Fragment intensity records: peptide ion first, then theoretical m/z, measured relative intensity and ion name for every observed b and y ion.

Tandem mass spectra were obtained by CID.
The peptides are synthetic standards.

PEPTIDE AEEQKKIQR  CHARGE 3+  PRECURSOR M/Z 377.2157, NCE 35
#1 175.119, int 3 <y(1)>
#2 201.087, int 18 <b(2)>
#3 208.634, int 6 <y(3) 2+>
#4 272.682, int 4 <y(4) 2+>
#5 303.178, int 15 <y(2)>
#6 330.130, int 9 <b(3)>
#7 336.729, int 11 <y(5) 2+>
#8 357.693, int 1 <b(6) 2+>
#9 400.759, int 11 <y(6) 2+>
#10 414.235, int 9 <b(7) 2+>
#11 416.262, int 20 <y(3)>
#12 465.280, int 100 <y(7) 2+>
#13 478.264, int 1 <b(8) 2+>
#14 529.801, int 41 <y(8) 2+>
#15 544.357, int 7 <y(4)>
#16 586.283, int 3 <b(5)>
#17 672.452, int 2 <y(5)>
#18 827.462, int 1 <b(7)>

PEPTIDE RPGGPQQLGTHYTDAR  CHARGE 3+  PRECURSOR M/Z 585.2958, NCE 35
#1 175.119, int 1 <y(1)>
#2 181.095, int 1 <y(3) 2+>
#3 233.132, int 1 <b(5) 2+>
#4 246.156, int 27 <y(2)>
#5 254.161, int 1 <b(2)>
#6 297.161, int 1 <b(6) 2+>
#7 311.183, int 1 <b(3)>
#8 313.151, int 1 <y(5) 2+>
#9 361.183, int 2 <y(3)>
#10 361.191, int 2 <b(7) 2+>
#11 368.204, int 1 <b(4)>
#12 381.680, int 2 <y(6) 2+>
#13 417.733, int 2 <b(8) 2+>
#14 432.204, int 1 <y(7) 2+>
#15 446.243, int 1 <b(9) 2+>
#16 460.715, int 1 <y(8) 2+>
#17 462.231, int 2 <y(4)>
#18 465.257, int 1 <b(5)>
#19 496.767, int 1 <b(10) 2+>
#20 517.257, int 2 <y(9) 2+>
#21 565.297, int 7 <b(11) 2+>
#22 581.286, int 1 <y(10) 2+>
#23 593.315, int 1 <b(6)>
#24 625.294, int 4 <y(5)>
#25 645.315, int 1 <y(11) 2+>
#26 646.828, int 3 <b(12) 2+>
#27 697.352, int 2 <b(13) 2+>
#28 721.374, int 3 <b(7)>
#29 722.352, int 1 <y(13) 2+>
#30 750.863, int 1 <y(14) 2+>
#31 754.866, int 100 <b(14) 2+>
#32 762.353, int 3 <y(6)>
#33 790.384, int 1 <b(15) 2+>
#34 799.390, int 3 <y(15) 2+>
#35 834.458, int 2 <b(8)>
#36 863.401, int 1 <y(7)>
#37 891.480, int 1 <b(9)>
#38 920.422, int 3 <y(8)>
#39 992.527, int 3 <b(10)>
#40 1033.506, int 1 <y(9)>
#41 1129.586, int 1 <b(11)>
#42 1161.565, int 1 <y(10)>
#43 1292.649, int 1 <b(12)>
#44 1393.697, int 1 <b(13)>

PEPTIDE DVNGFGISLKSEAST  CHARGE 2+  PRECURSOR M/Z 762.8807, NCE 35
#1 215.103, int 1 <b(2)>
#2 278.135, int 1 <y(3)>
#3 329.146, int 3 <b(3)>
#4 368.198, int 1 <y(7) 2+>
#5 386.167, int 4 <b(4)>
#6 407.177, int 1 <y(4)>
#7 468.256, int 1 <y(9) 2+>
#8 494.209, int 4 <y(5)>
#9 516.280, int 5 <b(10) 2+>
#10 533.235, int 9 <b(5)>
#11 570.301, int 1 <y(11) 2+>
#12 590.257, int 3 <b(6)>
#13 622.304, int 25 <y(6)>
#14 624.317, int 4 <b(12) 2+>
#15 655.833, int 12 <y(13) 2+>
#16 659.836, int 28 <b(13) 2+>
#17 703.341, int 100 <b(7)>
#18 703.352, int 100 <b(14) 2+>
#19 735.388, int 24 <y(7)>
#20 790.373, int 5 <b(8)>
#21 822.420, int 62 <y(8)>
#22 903.457, int 10 <b(9)>
#23 935.504, int 8 <y(9)>
#24 992.526, int 36 <y(10)>
#25 1031.552, int 10 <b(10)>
#26 1118.584, int 4 <b(11)>
#27 1139.594, int 6 <y(11)>
#28 1196.616, int 8 <y(12)>
#29 1247.627, int 19 <b(12)>
#30 1310.659, int 2 <y(13)>
#31 1318.664, int 36 <b(13)>
#32 1405.696, int 1 <b(14)>
#33 1409.727, int 1 <y(14)>

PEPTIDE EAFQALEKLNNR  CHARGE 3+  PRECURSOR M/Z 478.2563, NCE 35
#1 175.119, int 2 <y(1)>
#2 201.087, int 2 <b(2)>
#3 202.106, int 2 <y(3) 2+>
#4 289.162, int 13 <y(2)>
#5 322.696, int 47 <y(5) 2+>
#6 348.155, int 1 <b(3)>
#7 387.217, int 71 <y(6) 2+>
#8 403.205, int 100 <y(3)>
#9 443.759, int 73 <y(7) 2+>
#10 459.240, int 12 <b(8) 2+>
#11 479.277, int 9 <y(8) 2+>
#12 515.782, int 1 <b(9) 2+>
#13 516.289, int 34 <y(4)>
#14 543.307, int 78 <y(9) 2+>
#15 547.251, int 1 <b(5)>
#16 572.803, int 1 <b(10) 2+>
#17 616.841, int 22 <y(10) 2+>
#18 644.384, int 11 <y(5)>
#19 652.359, int 1 <y(11) 2+>
#20 660.335, int 1 <b(6)>
#21 773.426, int 8 <y(6)>
#22 789.378, int 1 <b(7)>
#23 886.510, int 1 <y(7)>
#24 917.473, int 1 <b(8)>

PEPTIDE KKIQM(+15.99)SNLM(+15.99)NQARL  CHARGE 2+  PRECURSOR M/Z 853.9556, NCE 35
#1 257.197, int 1 <b(2)>
#2 288.203, int 1 <y(2)>
#3 359.240, int 1 <y(3)>
#4 370.281, int 4 <b(3)>
#5 431.234, int 1 <y(7) 2+>
#6 487.299, int 2 <y(4)>
#7 488.256, int 1 <y(8) 2+>
#8 498.340, int 2 <b(4)>
#9 601.342, int 5 <y(5)>
#10 605.289, int 1 <y(10) 2+>
#11 610.810, int 1 <b(10) 2+>
#12 645.375, int 1 <b(5)>
#13 669.319, int 1 <y(11) 2+>
#14 732.407, int 1 <b(6)>
#15 748.377, int 8 <y(6)>
#16 788.408, int 14 <b(13) 2+>
#17 789.908, int 100 <y(13) 2+>
#18 846.450, int 5 <b(7)>
#19 861.461, int 2 <y(7)>
#20 959.534, int 3 <b(8)>
#21 975.504, int 2 <y(8)>
#22 1062.536, int 9 <y(9)>
#23 1106.570, int 1 <b(9)>
#24 1209.571, int 5 <y(10)>
#25 1220.613, int 2 <b(10)>
#26 1337.630, int 4 <y(11)>
#27 1348.671, int 1 <b(11)>
#28 1419.708, int 1 <b(12)>
#29 1450.714, int 4 <y(12)>

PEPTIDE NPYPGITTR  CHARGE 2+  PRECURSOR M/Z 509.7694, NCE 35
#1 175.119, int 1 <y(1)>
#2 212.103, int 7 <b(2)>
#3 274.164, int 1 <y(5) 2+>
#4 276.167, int 1 <y(2)>
#5 322.690, int 12 <y(6) 2+>
#6 375.166, int 35 <b(3)>
#7 377.214, int 10 <y(3)>
#8 404.222, int 51 <y(7) 2+>
#9 452.748, int 19 <y(8) 2+>
#10 472.219, int 1 <b(4)>
#11 490.298, int 1 <y(4)>
#12 529.241, int 1 <b(5)>
#13 547.320, int 7 <y(5)>
#14 642.325, int 1 <b(6)>
#15 644.373, int 100 <y(6)>
#16 743.372, int 1 <b(7)>
#17 807.436, int 9 <y(7)>
#18 844.420, int 1 <b(8)>
#19 904.489, int 1 <y(8)>

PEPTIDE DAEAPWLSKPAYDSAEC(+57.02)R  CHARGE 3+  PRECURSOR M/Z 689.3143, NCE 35
#1 268.118, int 1 <y(4) 2+>
#2 316.114, int 7 <b(3)>
#3 335.150, int 1 <y(2)>
#4 369.148, int 3 <y(6) 2+>
#5 387.151, int 14 <b(4)>
#6 450.679, int 1 <y(7) 2+>
#7 464.192, int 4 <y(3)>
#8 484.204, int 2 <b(5)>
#9 486.198, int 1 <y(8) 2+>
#10 499.751, int 1 <b(9) 2+>
#11 534.724, int 16 <y(9) 2+>
#12 535.229, int 16 <y(4)>
#13 548.277, int 1 <b(10) 2+>
#14 583.796, int 4 <b(11) 2+>
#15 598.772, int 9 <y(10) 2+>
#16 622.261, int 4 <y(5)>
#17 642.288, int 10 <y(11) 2+>
#18 665.327, int 3 <b(12) 2+>
#19 670.283, int 2 <b(6)>
#20 698.830, int 4 <y(12) 2+>
#21 722.841, int 2 <b(13) 2+>
#22 737.288, int 3 <y(6)>
#23 766.357, int 2 <b(14) 2+>
#24 783.367, int 7 <b(7)>
#25 791.870, int 3 <y(13) 2+>
#26 801.875, int 3 <b(15) 2+>
#27 840.396, int 100 <y(14) 2+>
#28 870.399, int 5 <b(8)>
#29 875.914, int 17 <y(15) 2+>
#30 900.352, int 2 <y(7)>
#31 940.436, int 12 <y(16) 2+>
#32 946.412, int 2 <b(17) 2+>
#33 971.389, int 1 <y(8)>
#34 975.954, int 1 <y(17) 2+>
#35 998.494, int 4 <b(9)>
#36 1068.442, int 4 <y(9)>
#37 1329.647, int 1 <b(12)>
#38 1396.653, int 1 <y(12)>
#39 1444.674, int 1 <b(13)>

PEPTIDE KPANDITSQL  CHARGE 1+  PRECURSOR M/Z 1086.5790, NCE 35
#1 347.193, int 1 <y(3)>
#2 411.235, int 5 <b(4)>
#3 448.240, int 7 <y(4)>
#4 526.262, int 23 <b(5)>
#5 561.324, int 2 <y(5)>
#6 639.346, int 47 <b(6)>
#7 676.351, int 2 <y(6)>
#8 740.394, int 36 <b(7)>
#9 790.394, int 14 <y(7)>
#10 827.426, int 46 <b(8)>
#11 861.431, int 18 <y(8)>
#12 955.484, int 100 <b(9)>
#13 958.484, int 32 <y(9)>

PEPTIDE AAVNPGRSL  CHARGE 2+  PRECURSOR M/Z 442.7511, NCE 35
#1 132.102, int 1 <y(1)>
#2 143.081, int 4 <b(2)>
#3 216.632, int 1 <y(4) 2+>
#4 219.134, int 6 <y(2)>
#5 242.150, int 19 <b(3)>
#6 265.158, int 6 <y(5) 2+>
#7 322.180, int 10 <y(6) 2+>
#8 333.688, int 1 <b(7) 2+>
#9 356.193, int 35 <b(4)>
#10 371.714, int 49 <y(7) 2+>
#11 375.235, int 2 <y(3)>
#12 377.204, int 4 <b(8) 2+>
#13 407.233, int 3 <y(8) 2+>
#14 432.257, int 4 <y(4)>
#15 453.246, int 1 <b(5)>
#16 510.267, int 1 <b(6)>
#17 529.309, int 100 <y(5)>
#18 643.352, int 56 <y(6)>
#19 666.368, int 5 <b(7)>
#20 742.421, int 7 <y(7)>
#21 753.400, int 2 <b(8)>
#22 813.458, int 1 <y(8)>

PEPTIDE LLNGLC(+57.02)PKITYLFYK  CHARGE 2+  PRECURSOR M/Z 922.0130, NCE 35
#1 310.176, int 10 <y(2)>
#2 341.218, int 3 <b(3)>
#3 398.240, int 7 <b(4)>
#4 457.245, int 16 <y(3)>
#5 474.265, int 1 <y(7) 2+>
#6 505.297, int 1 <b(9) 2+>
#7 511.324, int 5 <b(5)>
#8 538.313, int 4 <y(8) 2+>
#9 570.329, int 9 <y(4)>
#10 586.839, int 4 <y(9) 2+>
#11 637.352, int 5 <b(11) 2+>
#12 666.855, int 13 <y(10) 2+>
#13 671.354, int 7 <b(6)>
#14 693.894, int 9 <b(12) 2+>
#15 723.397, int 5 <y(11) 2+>
#16 733.392, int 14 <y(5)>
#17 751.907, int 24 <y(12) 2+>
#18 767.429, int 5 <b(13) 2+>
#19 768.407, int 4 <b(7)>
#20 808.929, int 69 <y(13) 2+>
#21 834.440, int 31 <y(6)>
#22 848.960, int 12 <b(14) 2+>
#23 865.471, int 26 <y(14) 2+>
#24 896.502, int 9 <b(8)>
#25 947.524, int 8 <y(7)>
#26 1009.586, int 15 <b(9)>
#27 1075.619, int 8 <y(8)>
#28 1110.634, int 7 <b(10)>
#29 1172.671, int 100 <y(9)>
#30 1273.697, int 12 <b(11)>
#31 1332.702, int 68 <y(10)>
#32 1386.781, int 20 <b(12)>
#33 1445.786, int 9 <y(11)>
#34 1502.808, int 7 <y(12)>
#35 1533.850, int 25 <b(13)>
#36 1616.850, int 6 <y(13)>
#37 1696.913, int 13 <b(14)>
#38 1729.935, int 1 <y(14)>